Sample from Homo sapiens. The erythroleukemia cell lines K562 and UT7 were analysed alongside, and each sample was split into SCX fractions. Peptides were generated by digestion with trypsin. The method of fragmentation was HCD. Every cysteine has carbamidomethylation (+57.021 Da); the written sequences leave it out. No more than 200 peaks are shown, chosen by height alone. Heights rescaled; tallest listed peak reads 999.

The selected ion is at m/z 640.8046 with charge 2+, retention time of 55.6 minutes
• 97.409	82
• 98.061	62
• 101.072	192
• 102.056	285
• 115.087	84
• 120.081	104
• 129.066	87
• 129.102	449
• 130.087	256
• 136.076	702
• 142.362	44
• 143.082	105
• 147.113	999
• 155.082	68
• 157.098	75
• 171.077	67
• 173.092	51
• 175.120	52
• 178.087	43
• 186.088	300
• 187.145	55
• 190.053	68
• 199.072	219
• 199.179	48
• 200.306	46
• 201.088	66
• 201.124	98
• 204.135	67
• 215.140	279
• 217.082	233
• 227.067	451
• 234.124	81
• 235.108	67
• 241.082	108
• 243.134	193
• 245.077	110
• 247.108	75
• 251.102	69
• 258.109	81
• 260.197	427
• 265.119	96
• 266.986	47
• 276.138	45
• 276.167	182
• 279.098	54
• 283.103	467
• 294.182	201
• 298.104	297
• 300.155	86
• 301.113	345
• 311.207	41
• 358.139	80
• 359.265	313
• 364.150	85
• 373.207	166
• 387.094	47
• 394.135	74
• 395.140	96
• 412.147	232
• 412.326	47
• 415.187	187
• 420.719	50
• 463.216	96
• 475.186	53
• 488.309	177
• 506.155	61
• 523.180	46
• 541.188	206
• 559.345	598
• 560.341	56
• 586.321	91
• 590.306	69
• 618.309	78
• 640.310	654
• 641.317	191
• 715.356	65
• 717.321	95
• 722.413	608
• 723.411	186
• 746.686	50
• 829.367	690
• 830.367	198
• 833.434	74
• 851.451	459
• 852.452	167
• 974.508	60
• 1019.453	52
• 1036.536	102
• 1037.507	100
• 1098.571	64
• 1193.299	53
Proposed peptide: EDGQEYAQ[+0.9840]VIK
Chance of being right: 99%
Elemental formula: C55H85N13O22 | Matched intensity: 54% | Neutral mass: 1279.595 Da | Order not fixed by the main ion series: E1-D2, G3-Q4
Annotation: y(1) (147.113), immonium Y (136.076), y(6) (722.413), y(5) (559.345), y(7) (851.451), b(2)-H2O (227.067), y(1)-H2O (129.102), y(2) (260.197), int(DGQ) (301.113), y(3) (359.265), int(GQ) (186.088), a(1) (102.056), y(1)-NH3 (130.087), a(2) (217.082), b(4)-H2O (412.147), b(5)-H2O (541.188), immonium Q (101.072), y(6) M+1 (723.411), y(4) (488.309), y(7) M+1 (852.452), b(2) (245.077), y(9) (1036.536), int(YAQ[+0.9840]V) (463.216), int(AQ[+0.9840]V) (300.155), int(EYA) (364.150), int(QE) (258.109), y(7)-H2O (833.434), int(YA) (235.108), int(AQ[+0.9840]) (201.088), int(AQ[+0.9840]-CO) (173.092)